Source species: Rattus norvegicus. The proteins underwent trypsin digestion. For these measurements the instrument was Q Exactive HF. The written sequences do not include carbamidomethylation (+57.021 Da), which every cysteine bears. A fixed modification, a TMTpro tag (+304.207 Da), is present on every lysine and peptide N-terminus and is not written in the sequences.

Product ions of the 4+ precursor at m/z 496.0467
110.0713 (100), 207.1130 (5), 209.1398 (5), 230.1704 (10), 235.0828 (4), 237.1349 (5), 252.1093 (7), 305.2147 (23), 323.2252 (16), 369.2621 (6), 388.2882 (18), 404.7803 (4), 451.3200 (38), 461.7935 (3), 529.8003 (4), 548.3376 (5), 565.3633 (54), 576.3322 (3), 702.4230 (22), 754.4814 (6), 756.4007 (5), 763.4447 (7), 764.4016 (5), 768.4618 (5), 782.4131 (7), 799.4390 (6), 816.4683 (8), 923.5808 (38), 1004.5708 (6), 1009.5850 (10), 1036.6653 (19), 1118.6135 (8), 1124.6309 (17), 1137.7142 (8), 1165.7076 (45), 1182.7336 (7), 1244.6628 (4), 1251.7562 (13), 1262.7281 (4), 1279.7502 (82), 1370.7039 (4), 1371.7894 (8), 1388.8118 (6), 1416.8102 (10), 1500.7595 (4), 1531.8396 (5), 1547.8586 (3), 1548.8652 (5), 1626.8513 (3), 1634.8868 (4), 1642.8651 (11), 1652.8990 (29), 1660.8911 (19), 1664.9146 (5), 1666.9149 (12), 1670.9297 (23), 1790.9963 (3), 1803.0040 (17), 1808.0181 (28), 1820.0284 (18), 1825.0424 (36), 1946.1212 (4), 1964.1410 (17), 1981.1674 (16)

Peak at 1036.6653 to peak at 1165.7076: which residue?
A residue mass of 129.0426, that of glutamate (E), matches the observed gap of 129.0423.

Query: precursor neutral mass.
1980.158 Da, found by subtracting 1.00728 from the m/z and multiplying the difference by 4.

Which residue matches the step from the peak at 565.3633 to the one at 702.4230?
gap=137.0597; residue=histidine (H); residue mass=137.0589

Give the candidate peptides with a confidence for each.
KADLENHNK [0.99]

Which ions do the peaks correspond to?
imm(H) = 110.07 | internal NH = 252.11 | tag ion = 305.21 | b1^2 = 369.26 | b2^2 = 404.78 | y1 = 451.32 | y6^2 = 529.80 | y2-NH3 = 548.34 | y2 = 565.36 | y3 = 702.42 | y4-NH3 = 799.44 | y4 = 816.47 | b3 = 923.58 | b4 = 1036.67 | a5 = 1137.71 | b5 = 1165.71 | y8 = 1244.66 | a6 = 1251.76 | b6-NH3 = 1262.73 | b6 = 1279.75 | a7 = 1388.81 | b7 = 1416.81 | parent = 1981.17

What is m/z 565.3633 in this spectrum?
The peak at m/z 565.3633 is assigned to y2, which represents the last 2 residues (NK), charge 1+.